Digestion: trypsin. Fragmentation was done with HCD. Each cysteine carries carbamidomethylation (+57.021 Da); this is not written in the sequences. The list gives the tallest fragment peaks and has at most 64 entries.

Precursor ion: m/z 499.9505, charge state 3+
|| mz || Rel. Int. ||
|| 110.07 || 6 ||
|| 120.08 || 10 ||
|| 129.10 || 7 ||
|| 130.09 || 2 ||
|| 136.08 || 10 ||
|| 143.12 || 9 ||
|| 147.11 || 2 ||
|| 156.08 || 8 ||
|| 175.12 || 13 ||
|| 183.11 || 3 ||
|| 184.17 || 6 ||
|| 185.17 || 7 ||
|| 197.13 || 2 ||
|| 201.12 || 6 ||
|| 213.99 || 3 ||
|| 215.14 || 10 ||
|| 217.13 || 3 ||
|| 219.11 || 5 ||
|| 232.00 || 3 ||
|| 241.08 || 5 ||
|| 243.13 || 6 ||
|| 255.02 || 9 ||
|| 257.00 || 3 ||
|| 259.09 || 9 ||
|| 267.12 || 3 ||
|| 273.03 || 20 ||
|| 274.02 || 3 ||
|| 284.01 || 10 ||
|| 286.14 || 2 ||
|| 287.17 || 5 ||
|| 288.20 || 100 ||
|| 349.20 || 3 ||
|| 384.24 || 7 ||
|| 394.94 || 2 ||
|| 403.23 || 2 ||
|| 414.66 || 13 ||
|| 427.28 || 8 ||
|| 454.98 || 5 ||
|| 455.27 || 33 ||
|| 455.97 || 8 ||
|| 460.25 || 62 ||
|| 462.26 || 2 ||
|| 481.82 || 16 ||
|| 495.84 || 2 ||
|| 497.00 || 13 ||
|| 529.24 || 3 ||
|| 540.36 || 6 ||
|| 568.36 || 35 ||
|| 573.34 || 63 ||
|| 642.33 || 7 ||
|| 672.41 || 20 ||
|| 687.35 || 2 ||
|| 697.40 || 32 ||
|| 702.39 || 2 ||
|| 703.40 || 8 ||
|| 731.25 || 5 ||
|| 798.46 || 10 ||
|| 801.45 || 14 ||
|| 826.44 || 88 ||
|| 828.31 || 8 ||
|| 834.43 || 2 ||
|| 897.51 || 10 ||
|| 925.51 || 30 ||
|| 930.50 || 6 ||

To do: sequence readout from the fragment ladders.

At charge 3+, a precursor m/z of 499.9505 gives a neutral mass of 1496.830 Da.

y ions: C-terminus first, starting mass water plus a proton (19.018):
y1 175.12: +156.10 = R
y2 288.20: +113.08 = L/I
y3 403.23: +115.03 = D
y4 460.25: +57.02 = G
y5 573.34: +113.09 = L/I
y6 672.41: +99.07 = V
y7 801.45: +129.04 = E
y8 930.50: +129.05 = E
Gap between the last y ion and the whole peptide (MH+): 567.34 = an unassigned stretch

With a proton (1.007) as the starting point, the b ladder from the N-terminus reads:
b? 384.24: +383.23 = an unassigned stretch
b? 455.27: +71.03 = A
b? 568.36: +113.09 = L/I
b? 697.40: +129.04 = E
b? 826.44: +129.04 = E
b? 925.51: +99.07 = V

Result: <gap 383.23>ALEEVLGDLR, incomplete where a mass is shown. L stands for leucine or isoleucine, which have the same mass.

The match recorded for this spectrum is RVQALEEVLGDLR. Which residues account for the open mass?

- RVQ: calculated 383.228, observed 383.23
Calculated mass 1496.831 Da; observed 1496.830 Da.

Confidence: 99%
Peak labels: 120.08 b(2)-17^2 | 175.12 y(1) | 215.14 internal-LE-28 | 241.08 internal-EE-18 | 243.13 internal-LE | 259.09 internal-EE | 286.14 internal-LGD | 287.17 y(5)^2 | 288.20 y(2) | 349.20 b(6)^2 | 384.24 b(3) | 403.23 y(3) | 427.28 a(4) | 455.27 b(4) | 460.25 y(4) | 540.36 a(5) | 568.36 b(5) | 573.34 y(5) | 672.41 y(6) | 697.40 b(6) | 801.45 y(7) | 826.44 b(7) | 897.51 a(8) | 925.51 b(8) | 930.50 y(8)